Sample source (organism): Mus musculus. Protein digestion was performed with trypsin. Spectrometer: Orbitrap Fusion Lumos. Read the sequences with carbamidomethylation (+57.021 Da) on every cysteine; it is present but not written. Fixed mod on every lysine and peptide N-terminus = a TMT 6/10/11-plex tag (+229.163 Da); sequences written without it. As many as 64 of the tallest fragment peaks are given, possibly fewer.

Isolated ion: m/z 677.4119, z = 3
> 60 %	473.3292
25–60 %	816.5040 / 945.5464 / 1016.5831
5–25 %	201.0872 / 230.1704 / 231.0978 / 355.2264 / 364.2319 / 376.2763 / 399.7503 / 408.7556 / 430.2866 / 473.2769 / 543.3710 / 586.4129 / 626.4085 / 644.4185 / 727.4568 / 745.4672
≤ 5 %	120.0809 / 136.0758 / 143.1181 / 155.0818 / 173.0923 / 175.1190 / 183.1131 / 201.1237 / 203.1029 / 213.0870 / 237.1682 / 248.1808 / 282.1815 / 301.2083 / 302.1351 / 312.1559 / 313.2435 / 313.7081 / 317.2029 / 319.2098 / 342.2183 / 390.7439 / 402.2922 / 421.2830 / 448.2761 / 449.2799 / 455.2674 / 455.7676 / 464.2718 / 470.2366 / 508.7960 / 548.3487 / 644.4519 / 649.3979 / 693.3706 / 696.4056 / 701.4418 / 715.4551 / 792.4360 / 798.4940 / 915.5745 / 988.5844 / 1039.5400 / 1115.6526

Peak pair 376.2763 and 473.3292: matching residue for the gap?
gap=97.0529; residue=proline (P); residue mass=97.0528

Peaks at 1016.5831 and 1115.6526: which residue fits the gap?
gap=99.0695; residue=valine (V); residue mass=99.0684

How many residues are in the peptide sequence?
Residue count: 15.

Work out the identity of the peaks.
y1 +K at 376.28, y2 +P at 473.33, y2^2 at 237.17, y3 +I at 586.41, y4 +E at 715.46, y5^2 +T at 408.76, y6 +V at 915.57, b1 +S at 317.20, b2 +L at 430.29, b3 +L at 543.37, b4 +T at 644.42, b5 +T at 745.47, b6 +A at 816.50, b7 +E at 945.55, b8 +A at 1016.58, b9 +V at 1115.65, y5-H2O^2 at 399.75, y6-H2O^2 at 449.28, b4-H2O at 626.41, b5-H2O at 727.46, b6-H2O at 798.49, a2 at 402.29, a8 at 988.58, internal TA-H2O at 155.08, internal TA at 173.09, internal VT-H2O at 183.11, internal AE at 201.09, internal VT at 201.12, internal TT at 203.10, internal TE-H2O at 213.09, internal TE at 231.10, internal TAE at 302.14, tag ion at 230.17

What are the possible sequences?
{"SLLTTAEAVVTEIPK": 0.99}

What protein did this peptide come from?
60 kDa heat shock protein, mitochondrial (Hspd1, P63038), residues 537 to 551.